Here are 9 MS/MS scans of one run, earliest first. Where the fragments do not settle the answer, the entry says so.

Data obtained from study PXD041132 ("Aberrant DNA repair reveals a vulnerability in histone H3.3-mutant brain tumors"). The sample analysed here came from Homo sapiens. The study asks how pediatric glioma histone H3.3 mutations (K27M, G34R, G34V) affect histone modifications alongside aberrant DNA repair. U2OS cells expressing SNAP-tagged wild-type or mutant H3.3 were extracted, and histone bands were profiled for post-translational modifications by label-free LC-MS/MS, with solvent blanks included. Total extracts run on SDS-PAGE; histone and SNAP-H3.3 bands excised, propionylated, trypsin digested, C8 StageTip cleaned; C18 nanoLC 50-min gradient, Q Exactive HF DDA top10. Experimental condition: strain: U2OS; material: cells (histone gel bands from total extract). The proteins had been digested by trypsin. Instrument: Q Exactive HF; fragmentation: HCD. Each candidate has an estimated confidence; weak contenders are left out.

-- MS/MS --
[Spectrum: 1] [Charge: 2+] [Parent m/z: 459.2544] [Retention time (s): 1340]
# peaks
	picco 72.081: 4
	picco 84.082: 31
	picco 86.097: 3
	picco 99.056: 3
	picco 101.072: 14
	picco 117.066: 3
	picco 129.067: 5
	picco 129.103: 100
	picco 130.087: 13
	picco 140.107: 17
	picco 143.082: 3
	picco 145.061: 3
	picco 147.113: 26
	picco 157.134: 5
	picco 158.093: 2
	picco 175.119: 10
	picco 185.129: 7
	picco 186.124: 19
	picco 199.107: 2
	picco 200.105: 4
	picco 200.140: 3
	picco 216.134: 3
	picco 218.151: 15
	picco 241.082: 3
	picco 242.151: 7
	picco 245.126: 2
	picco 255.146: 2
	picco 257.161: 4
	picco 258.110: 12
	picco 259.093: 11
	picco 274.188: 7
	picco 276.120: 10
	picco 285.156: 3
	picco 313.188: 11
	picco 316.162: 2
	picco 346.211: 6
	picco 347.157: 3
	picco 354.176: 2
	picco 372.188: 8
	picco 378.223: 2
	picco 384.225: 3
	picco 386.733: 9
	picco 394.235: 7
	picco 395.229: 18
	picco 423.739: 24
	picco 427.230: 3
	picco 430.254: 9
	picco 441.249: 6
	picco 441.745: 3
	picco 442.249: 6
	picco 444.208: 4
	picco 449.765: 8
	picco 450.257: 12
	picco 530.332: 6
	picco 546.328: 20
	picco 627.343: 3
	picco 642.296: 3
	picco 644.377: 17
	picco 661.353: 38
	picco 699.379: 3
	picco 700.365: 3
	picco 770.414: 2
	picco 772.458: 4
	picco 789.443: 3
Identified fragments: Imm-K-NH3 (84.08); a2 (101.07); b2 (129.07); y1-H2O (129.10); y1-NH3 (130.09); y1 (147.11); y2-H2O (200.14); y2 (218.15); b3 (257.16); GK[+56.0262]A internal (313.19); b4-H2O (354.18); b4 (372.19); y7 2+ (395.23); y8 2+ (423.74); DSGK[+56.0262] internal (444.21); p-H2O 2+ (450.26); y5 (546.33); y6 (661.35); b7 (700.37); y7 (789.44)
Putative IDs:
1) AGKDSGK[+56.0262]AK | fairly confident
Modifications: propionylation on K7 | Cleavages seen: 6 of 8 | Observed mass: 916.494 Da

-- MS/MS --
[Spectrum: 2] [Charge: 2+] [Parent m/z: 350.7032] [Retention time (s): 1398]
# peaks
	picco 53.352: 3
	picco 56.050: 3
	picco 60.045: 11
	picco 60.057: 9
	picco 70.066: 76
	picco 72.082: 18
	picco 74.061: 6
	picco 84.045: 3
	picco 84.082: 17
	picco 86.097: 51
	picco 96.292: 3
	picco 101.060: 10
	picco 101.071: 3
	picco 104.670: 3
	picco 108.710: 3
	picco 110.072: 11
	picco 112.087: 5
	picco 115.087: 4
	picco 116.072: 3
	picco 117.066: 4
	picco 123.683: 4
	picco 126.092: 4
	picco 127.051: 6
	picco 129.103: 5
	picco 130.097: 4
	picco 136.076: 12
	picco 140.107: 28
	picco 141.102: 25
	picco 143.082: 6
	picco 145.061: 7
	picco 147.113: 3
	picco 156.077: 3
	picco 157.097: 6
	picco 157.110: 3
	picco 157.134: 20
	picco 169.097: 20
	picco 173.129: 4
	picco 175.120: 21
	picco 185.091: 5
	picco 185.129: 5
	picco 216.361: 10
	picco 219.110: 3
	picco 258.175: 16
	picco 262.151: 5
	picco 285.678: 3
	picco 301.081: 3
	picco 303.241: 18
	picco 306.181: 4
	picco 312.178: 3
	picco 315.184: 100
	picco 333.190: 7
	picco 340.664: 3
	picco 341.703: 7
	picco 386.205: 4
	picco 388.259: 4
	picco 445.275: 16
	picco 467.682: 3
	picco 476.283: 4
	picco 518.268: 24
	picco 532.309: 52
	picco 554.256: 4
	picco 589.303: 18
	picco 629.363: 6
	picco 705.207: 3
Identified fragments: Imm-S (60.05); Imm-P (70.07); Imm-K-NH3 (84.08); SG-CO internal (117.07); SG-H2O internal (127.05); y1-H2O (129.10); a2 (141.10); SG internal (145.06); y1 (147.11); PS-CO internal (157.10); b2 (169.10); PS internal (185.09); y6-H2O 2+ (306.18); y6 2+ (315.18); SGGK[+56.0262] internal (386.21); y3 (388.26); y4 (445.28); y5 (532.31); y6 (629.36)
Putative IDs:
1) APSGGK[+56.0262]K | fairly confident
Modifications: propionylation on K6 | Cleavages seen: 5 of 6 | Observed mass: 699.392 Da

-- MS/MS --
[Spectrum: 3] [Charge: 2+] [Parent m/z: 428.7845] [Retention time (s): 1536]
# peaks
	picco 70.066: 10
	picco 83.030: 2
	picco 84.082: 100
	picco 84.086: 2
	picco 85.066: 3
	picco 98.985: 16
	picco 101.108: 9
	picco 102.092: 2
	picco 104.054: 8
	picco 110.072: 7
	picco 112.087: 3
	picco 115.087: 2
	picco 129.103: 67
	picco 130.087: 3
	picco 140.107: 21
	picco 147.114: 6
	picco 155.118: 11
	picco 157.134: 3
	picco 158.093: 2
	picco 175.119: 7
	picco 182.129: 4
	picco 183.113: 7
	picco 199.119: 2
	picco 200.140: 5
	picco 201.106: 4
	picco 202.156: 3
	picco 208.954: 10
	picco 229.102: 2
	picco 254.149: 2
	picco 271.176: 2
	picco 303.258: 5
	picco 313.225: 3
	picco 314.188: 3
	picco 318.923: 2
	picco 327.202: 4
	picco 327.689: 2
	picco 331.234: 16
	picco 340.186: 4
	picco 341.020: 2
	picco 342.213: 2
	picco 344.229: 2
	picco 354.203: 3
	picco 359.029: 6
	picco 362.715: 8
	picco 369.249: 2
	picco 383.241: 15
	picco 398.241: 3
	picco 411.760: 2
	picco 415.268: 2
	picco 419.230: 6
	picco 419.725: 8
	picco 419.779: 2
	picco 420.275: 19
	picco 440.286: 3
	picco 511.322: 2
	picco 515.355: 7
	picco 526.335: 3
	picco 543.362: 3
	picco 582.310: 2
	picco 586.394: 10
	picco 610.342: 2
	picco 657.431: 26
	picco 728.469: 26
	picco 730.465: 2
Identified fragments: Imm-K-NH3 (84.08); a1 (101.11); y1-H2O (129.10); y1-NH3 (130.09); y1 (147.11); b2-H2O (182.13); b2-NH3 (183.11); b2 (200.14); b3-NH3 (254.15); b3 (271.18); y2-H2O (313.23); AVGV internal (327.20); y2 (331.23); p-H2O 2+ (419.78); p-NH3 2+ (420.28); VGVK[+56.0262] internal (440.29); b6 (526.34); y5 (586.39); y6 (657.43); y7 (728.47)
Putative IDs:
1) KAAVGVK[+56.0262]K | fairly confident
Modifications: propionylation on K7 | Cleavages seen: 5 of 7 | Observed mass: 855.554 Da

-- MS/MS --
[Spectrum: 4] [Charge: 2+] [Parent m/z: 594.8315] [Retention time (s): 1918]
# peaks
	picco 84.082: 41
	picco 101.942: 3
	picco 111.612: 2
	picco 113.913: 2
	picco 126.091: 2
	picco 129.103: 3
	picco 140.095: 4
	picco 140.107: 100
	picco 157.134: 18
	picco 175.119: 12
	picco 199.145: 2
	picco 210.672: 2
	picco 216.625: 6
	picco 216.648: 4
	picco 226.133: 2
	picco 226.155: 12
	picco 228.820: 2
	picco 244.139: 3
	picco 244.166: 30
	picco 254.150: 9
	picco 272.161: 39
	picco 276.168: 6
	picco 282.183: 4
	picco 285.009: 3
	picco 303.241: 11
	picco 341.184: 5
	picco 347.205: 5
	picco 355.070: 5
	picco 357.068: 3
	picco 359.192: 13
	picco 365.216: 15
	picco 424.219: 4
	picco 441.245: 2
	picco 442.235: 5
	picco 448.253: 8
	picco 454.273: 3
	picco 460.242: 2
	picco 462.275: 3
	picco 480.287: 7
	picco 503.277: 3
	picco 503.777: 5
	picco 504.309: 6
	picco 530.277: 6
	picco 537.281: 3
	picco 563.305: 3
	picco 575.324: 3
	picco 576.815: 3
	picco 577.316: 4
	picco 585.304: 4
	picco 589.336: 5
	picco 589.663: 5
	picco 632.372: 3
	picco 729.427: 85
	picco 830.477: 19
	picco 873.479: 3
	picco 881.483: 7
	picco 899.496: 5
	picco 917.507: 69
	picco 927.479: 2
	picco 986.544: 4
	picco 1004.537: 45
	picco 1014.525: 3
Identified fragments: a1 (157.13); y1 (175.12); a2 (244.17); b2-H2O (254.15); b2 (272.16); y2 (276.17); PK[+56.0262] internal (282.18); b3-H2O (341.18); y3 (347.21); b3 (359.19); y6 2+ (365.22); b4-H2O (442.24); y4 (448.25); b4 (460.24); y5 (632.37); y6 (729.43); y7 (830.48); y8-H2O (899.50); y8 (917.51); y9 (1004.54)
Putative IDs:
1) K[+56.0262]SSTPK[+56.0262]TATR | fairly confident
Modifications: propionylation on K1 and propionylation on K6 | Cleavages seen: 9 of 9 | Observed mass: 1187.648 Da

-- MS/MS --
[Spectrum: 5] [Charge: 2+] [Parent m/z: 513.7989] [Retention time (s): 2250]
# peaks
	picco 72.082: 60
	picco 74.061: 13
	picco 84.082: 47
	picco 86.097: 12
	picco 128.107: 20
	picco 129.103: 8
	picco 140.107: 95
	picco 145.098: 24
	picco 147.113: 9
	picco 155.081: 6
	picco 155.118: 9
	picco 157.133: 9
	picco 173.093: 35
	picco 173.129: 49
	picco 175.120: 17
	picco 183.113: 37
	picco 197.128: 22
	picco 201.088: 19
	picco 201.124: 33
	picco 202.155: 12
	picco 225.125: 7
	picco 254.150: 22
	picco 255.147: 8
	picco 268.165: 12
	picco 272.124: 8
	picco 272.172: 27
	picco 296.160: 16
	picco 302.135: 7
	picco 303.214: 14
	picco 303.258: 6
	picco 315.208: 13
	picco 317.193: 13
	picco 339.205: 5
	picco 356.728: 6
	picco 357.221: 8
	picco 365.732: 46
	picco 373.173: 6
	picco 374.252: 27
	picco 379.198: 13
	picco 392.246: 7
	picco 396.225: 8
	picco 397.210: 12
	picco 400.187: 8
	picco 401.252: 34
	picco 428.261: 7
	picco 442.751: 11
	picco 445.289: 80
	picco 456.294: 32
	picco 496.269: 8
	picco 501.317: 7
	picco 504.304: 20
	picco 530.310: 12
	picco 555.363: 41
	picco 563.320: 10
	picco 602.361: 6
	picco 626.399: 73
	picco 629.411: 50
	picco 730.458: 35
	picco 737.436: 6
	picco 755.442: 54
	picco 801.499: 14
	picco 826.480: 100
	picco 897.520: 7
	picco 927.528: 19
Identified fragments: Imm-V (72.08); Imm-T (74.06); a2 (173.13); y1 (175.12); b2-H2O (183.11); b2 (201.12); b3-H2O (254.15); y2-NH3 (255.15); AEA internal (272.12); y2 (272.17); TAE internal (302.14); TAEA internal (373.17); y3 (456.29); y4 (555.36); y5 (626.40); y6-H2O (737.44); y7 (826.48); y8 (927.53)
Putative IDs:
1) VTAEAVK[+56.0262]PR | fairly confident
Modifications: propionylation on K7 | Cleavages seen: 7 of 8 | Observed mass: 1025.583 Da

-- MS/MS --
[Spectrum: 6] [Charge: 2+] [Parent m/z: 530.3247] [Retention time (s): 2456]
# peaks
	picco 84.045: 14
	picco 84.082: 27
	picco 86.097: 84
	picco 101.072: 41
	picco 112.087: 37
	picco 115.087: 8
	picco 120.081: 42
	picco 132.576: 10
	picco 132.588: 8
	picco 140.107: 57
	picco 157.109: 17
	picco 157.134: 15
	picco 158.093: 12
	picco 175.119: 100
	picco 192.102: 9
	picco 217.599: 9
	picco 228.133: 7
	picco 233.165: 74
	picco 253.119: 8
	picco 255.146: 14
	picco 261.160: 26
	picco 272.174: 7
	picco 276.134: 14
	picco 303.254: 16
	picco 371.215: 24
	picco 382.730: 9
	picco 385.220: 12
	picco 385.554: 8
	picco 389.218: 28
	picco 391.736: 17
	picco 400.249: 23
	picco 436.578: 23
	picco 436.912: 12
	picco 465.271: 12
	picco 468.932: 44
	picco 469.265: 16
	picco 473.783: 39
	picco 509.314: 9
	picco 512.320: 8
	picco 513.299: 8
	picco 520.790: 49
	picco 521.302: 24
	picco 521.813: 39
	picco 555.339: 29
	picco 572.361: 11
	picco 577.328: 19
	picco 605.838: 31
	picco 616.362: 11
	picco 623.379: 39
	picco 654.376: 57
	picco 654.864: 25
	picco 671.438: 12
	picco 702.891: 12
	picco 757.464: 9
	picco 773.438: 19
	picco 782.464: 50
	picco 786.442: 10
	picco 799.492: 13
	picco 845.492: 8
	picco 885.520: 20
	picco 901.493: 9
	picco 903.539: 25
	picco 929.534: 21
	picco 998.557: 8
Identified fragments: Imm-Q-NH3 (84.05); Imm-L/I (86.10); Imm-Q (101.07); Imm-R-NH3 (112.09); Imm-F (120.08); y1-H2O (157.11); y1-NH3 (158.09); y1 (175.12); QV internal (228.13); a2 (233.17); b2 (261.16); FQ internal (276.13); y3-NH3 (371.22); b3 (389.22); y6-NH3 2+ (391.74); y6 2+ (400.25); y7-NH3 2+ (465.27); y7 2+ (473.78); p-NH3 2+ (521.81); y4-NH3 (555.34); y4 (572.36); y5 (671.44); y6-NH3 (782.46); y6 (799.49); y7-NH3 (929.53)
Putative IDs:
1) LFQVK[+56.0262]GRR | fairly confident
Modifications: propionylation on K5 | Cleavages seen: 5 of 7 | Observed mass: 1058.635 Da

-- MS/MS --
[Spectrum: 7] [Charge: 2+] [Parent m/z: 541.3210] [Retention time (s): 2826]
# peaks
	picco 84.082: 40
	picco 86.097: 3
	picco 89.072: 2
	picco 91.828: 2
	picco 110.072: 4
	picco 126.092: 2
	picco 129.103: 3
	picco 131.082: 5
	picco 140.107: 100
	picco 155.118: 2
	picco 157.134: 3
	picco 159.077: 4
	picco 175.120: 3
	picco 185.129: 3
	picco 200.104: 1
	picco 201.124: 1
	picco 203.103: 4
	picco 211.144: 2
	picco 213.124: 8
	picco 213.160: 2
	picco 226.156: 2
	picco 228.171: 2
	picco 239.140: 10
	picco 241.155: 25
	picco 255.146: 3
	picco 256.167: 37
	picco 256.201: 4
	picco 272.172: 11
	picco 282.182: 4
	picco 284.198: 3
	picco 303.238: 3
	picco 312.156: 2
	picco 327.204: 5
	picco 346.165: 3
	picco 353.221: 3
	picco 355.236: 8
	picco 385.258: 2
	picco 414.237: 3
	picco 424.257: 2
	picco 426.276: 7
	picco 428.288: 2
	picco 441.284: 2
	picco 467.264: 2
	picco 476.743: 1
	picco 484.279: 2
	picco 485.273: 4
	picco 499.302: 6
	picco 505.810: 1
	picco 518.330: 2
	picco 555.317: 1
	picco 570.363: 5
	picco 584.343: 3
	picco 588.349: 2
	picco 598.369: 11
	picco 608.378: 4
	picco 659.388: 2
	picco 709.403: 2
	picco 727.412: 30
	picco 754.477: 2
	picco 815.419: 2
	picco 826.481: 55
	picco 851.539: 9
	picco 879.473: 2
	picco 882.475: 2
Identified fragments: Imm-L/I (86.10); y1 (175.12); a2 (228.17); b2-NH3 (239.14); y2-NH3 (255.15); b2 (256.17); y2 (272.17); VNI internal (327.20); b3 (355.24); y3 (385.26); VNIP internal (424.26); b4 (484.28); y4 (499.30); y8 2+ (505.81); y5 (598.37); y6-H2O (709.40); y6 (727.41); y7 (826.48)
Putative IDs:
1) AK[+56.0262]VEVNIPR | fairly confident
Modifications: propionylation on K2 | Cleavages seen: 8 of 8 | Observed mass: 1080.627 Da

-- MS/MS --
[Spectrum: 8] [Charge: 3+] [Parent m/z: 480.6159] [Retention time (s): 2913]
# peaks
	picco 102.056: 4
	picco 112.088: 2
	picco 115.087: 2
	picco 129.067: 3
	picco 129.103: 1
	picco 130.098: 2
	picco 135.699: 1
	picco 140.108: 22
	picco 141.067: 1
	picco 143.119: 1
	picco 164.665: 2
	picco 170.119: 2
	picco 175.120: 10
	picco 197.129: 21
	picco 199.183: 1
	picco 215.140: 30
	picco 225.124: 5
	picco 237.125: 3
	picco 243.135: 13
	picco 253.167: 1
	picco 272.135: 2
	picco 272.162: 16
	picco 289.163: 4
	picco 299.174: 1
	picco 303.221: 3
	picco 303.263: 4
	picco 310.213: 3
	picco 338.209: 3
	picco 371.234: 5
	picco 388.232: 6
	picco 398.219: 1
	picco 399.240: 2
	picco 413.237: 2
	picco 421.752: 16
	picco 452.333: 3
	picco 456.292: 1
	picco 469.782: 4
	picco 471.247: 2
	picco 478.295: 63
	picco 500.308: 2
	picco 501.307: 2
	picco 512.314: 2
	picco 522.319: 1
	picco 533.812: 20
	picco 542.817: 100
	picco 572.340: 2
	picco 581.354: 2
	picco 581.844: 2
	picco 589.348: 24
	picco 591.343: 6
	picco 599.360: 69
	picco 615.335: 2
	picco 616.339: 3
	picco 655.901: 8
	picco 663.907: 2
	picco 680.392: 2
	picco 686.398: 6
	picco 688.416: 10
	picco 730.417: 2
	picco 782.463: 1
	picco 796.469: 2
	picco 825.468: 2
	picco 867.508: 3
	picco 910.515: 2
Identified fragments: a1 (102.06); Imm-R-NH3 (112.09); y1 (175.12); a2 (215.14); b2-H2O (225.12); b2 (243.14); y2-NH3 (272.14); y2 (289.16); NK[+56.0262] internal (299.17); b3-H2O (338.21); y3 (388.23); y6-NH3 2+ (413.24); y6 2+ (421.75); y7-NH3 2+ (469.78); y7 2+ (478.30); y8-H2O 2+ (533.81); y8 2+ (542.82); y9 2+ (599.36); y10 2+ (655.90); y5 (686.40); y6-NH3 (825.47)
Putative IDs:
1) ELIELRNK[+56.0262]VNR | fairly confident
Modifications: propionylation on K8 | Cleavages seen: 9 of 10 | Observed mass: 1438.826 Da

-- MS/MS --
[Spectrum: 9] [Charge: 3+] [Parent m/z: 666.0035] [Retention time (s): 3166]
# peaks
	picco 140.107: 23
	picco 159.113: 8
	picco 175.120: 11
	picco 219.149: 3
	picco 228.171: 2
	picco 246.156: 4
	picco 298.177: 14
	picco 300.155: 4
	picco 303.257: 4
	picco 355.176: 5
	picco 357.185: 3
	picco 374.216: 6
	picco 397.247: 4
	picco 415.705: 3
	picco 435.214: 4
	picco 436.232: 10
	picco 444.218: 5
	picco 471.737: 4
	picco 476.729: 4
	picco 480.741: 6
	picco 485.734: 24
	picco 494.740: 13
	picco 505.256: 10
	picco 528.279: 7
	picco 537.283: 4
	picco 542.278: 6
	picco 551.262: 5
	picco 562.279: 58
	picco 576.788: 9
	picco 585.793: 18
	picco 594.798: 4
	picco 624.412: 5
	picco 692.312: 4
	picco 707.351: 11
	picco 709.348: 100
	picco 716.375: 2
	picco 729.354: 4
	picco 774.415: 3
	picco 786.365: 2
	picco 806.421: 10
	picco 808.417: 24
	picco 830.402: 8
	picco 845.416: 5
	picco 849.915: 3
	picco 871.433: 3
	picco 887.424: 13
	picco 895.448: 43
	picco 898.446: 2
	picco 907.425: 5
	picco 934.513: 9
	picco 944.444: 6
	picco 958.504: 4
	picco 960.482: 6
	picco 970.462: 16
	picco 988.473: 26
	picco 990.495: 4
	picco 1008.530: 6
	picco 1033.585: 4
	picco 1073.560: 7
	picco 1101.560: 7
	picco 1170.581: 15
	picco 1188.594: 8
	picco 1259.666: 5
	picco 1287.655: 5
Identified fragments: y1 (175.12); y2 (246.16); b2 (300.16); y6 2+ (355.18); y3-NH3 (357.19); y3 (374.22); b7 2+ (415.71); b8-H2O 2+ (435.21); b8 2+ (444.22); b9-H2O 2+ (485.73); b9 2+ (494.74); y4 (505.26); b10-H2O 2+ (542.28); y5 (562.28); b11-H2O 2+ (585.79); b11 2+ (594.80); y6 (709.35); b6 (729.35); y7 (808.42); b7 (830.40); b8 (887.42); y8 (895.45); a9 (960.48); b9-H2O (970.46); b9 (988.47); y9 (1008.53); a10 (1073.56); b10 (1101.56); b11-H2O (1170.58); b11 (1188.59); a12 (1259.67); b12 (1287.66)
Putative IDs:
1) K[+56.0262]DDRTGTGTLSVFGMQAR | leaning
2) [+56.0262]-KDDRTGTGTLSVFGMQAR | doubtful
The doubt is over which residue is modified.
Observed mass: 1994.989 Da